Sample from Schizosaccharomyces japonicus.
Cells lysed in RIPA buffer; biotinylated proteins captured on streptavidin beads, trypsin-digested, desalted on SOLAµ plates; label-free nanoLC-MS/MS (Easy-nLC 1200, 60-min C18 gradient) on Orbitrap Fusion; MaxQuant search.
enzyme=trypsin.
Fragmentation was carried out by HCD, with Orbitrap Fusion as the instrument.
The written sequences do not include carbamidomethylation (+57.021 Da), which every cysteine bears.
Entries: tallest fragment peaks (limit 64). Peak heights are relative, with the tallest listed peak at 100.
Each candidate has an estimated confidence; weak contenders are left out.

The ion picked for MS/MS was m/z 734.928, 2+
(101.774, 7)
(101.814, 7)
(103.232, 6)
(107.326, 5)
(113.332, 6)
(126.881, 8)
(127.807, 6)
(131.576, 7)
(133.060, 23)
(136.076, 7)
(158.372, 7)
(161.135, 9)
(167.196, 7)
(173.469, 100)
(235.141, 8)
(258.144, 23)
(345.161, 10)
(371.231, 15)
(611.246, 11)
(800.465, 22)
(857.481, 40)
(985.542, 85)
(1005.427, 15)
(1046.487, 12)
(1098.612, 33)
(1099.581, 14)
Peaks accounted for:
800.465	y8
857.481	y9
985.542	y11
1098.612	y12
258.144	b3
371.231	b4
Match: SVAIIGAGPSGLVTAR
Confidence: 0.90
Modifications: none
Formula: C64H113N19O20
Bonds covered: 5 of 15
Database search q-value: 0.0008
From protein: Flavin dependent monooxygenase (fmo1, B6K799)
Protein's organism: Schizosaccharomyces japonicus
Neutral mass: 1467.841 Da
Stretches of unproven order: S1-A3, G6-A7, P9-R16